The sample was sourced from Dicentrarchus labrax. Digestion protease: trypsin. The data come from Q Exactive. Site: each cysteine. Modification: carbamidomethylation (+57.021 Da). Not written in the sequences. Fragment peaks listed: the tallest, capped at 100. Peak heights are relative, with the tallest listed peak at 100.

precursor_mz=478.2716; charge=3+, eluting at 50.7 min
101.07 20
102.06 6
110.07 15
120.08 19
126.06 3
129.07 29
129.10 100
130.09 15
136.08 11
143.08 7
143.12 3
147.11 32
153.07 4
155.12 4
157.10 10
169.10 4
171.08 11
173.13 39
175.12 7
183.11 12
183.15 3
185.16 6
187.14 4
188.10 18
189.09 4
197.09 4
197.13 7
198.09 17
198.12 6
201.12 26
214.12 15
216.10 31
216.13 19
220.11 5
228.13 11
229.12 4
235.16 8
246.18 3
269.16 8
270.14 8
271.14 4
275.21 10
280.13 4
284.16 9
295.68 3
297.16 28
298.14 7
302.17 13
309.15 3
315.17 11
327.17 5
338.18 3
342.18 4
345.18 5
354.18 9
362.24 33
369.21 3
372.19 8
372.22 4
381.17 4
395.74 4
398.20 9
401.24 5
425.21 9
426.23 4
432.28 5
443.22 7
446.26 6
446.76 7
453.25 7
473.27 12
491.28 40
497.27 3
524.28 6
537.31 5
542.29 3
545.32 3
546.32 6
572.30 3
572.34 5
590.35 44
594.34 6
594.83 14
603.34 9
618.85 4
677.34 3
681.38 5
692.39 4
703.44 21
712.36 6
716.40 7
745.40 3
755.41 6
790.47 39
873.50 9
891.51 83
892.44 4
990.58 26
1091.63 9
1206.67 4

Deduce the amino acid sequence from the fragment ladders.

The precursor, m/z 478.2716 with charge state 3+, has neutral mass 1431.793 Da.

From a start of water plus a proton (19.018), the y ions read from the C-terminal end:
y1 147.11: +128.09 = K
y2 275.21: +128.10 = K
y3 362.24: +87.03 = S
y4 491.28: +129.04 = E
y5 590.35: +99.07 = V
y6 703.44: +113.09 = L/I
y7 790.47: +87.03 = S
y8 891.51: +101.04 = T
y9 990.58: +99.07 = V
y10 1091.63: +101.05 = T
End of the y ladder to MH+: 341.17 = a stretch that the mass alone does not identify

b ladder (N-terminus first), start = proton (1.007):
b? 129.07: +128.06 = a mass that would fit Q, or A + G
b? 228.13: +99.06 = V
b? 342.18: +114.05 = N
b? 443.22: +101.04 = T
b? 542.29: +99.07 = V

These steps get as far as <gap 128.06>VNTVTSLVESKK, leaving the gaps open. Each L may be isoleucine.

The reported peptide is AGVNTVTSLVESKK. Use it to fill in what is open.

128.06 = AG (calculated 128.059)
The whole peptide comes to 1431.793 Da, against 1431.793 measured.

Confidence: almost certain
Matched peaks: 101.07 [a2] | 102.06 [imm(E)] | 129.07 [b2] | 129.10 [y1-H2O] | 130.09 [y1-NH3] | 147.11 [y1] | 157.10 [int(GV)] | 171.08 [int(TS-H2O)] | 173.13 [int(TV-CO)] | 183.11 [int(TV-H2O)] | 188.10 [int(NT-CO)] | 189.09 [int(TS)] | 198.09 [int(NT-H2O)] | 198.12 [int(SK-H2O)] | 201.12 [int(TV)] | 214.12 [int(VN)] | 216.10 [int(NT)] | 216.13 [int(SK)] | 228.13 [b3] | 229.12 [int(VE)] | 271.14 [int(GVN)] | 275.21 [y2] | 284.16 [int(TVT-H2O)] | 295.68 [y5++] | 297.16 [int(VNT-H2O)] | 302.17 [int(TVT)] | 315.17 [int(VNT)] | 327.17 [int(ESK-H2O)] | 342.18 [b4] | 345.18 [int(ESK)] | 362.24 [y3] | 372.19 [int(GVNT)] | 395.74 [y7++] | 401.24 [int(VTSL)] | 425.21 [b5-H2O] | 443.22 [b5] | 446.26 [y8++] | 473.27 [y4-H2O] | 491.28 [y4] | 524.28 [b6-H2O] | 537.31 [y10-H2O++] | 542.29 [b6] | 546.32 [y10++] | 572.34 [y5-H2O] | 590.35 [y5] | 594.34 [y11-H2O++] | 594.83 [y11-NH3++] | 603.34 [y11++] | 681.38 [y13++] | 703.44 [y6] | 712.36 [b8-H2O] | 790.47 [y7] | 873.50 [y8-H2O] | 891.51 [y8] | 990.58 [y9] | 1091.63 [y10]